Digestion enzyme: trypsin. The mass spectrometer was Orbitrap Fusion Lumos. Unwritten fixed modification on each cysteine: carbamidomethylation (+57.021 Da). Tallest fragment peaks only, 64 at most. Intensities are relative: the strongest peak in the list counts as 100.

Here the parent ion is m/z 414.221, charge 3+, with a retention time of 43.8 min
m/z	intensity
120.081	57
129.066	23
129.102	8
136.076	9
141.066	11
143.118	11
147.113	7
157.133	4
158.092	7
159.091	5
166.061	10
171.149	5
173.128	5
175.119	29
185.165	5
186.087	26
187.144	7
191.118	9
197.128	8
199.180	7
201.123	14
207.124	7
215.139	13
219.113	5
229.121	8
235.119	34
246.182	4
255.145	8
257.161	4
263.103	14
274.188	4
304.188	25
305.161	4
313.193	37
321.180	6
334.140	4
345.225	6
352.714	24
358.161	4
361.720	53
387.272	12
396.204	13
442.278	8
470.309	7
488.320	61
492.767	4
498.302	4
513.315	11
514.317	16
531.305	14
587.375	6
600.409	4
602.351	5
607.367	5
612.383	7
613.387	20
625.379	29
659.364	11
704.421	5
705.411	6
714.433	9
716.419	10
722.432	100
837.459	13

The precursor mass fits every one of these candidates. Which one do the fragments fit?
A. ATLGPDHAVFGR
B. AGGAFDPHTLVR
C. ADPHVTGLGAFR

(B)
b and y ion matches: 1 for A, 12 for B and 2 for C.

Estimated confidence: 0.99
What each peak is:
y1	175.119
y2	274.188
y3	387.272
y4	488.320
y5	625.379
y5^2+	313.193
y6	722.432
y6^2+	361.720
y7	837.459
y8^2+	492.767
b2	129.066
b3	186.087
y2-NH3	257.161
y4-H2O	470.309
y5-H2O	607.367
y5-H2O^2+	304.188
y6-H2O	704.421
y6-NH3	705.411
y6-H2O^2+	352.714
a3	158.092
internal TL-CO	187.144
internal AF-CO	191.118
internal TL-H2O	197.128
internal PH-CO	207.124
internal TL	215.139
internal AF	219.113
internal PH	235.119
internal FD	263.103
internal AFD	334.140
Imm-F	120.081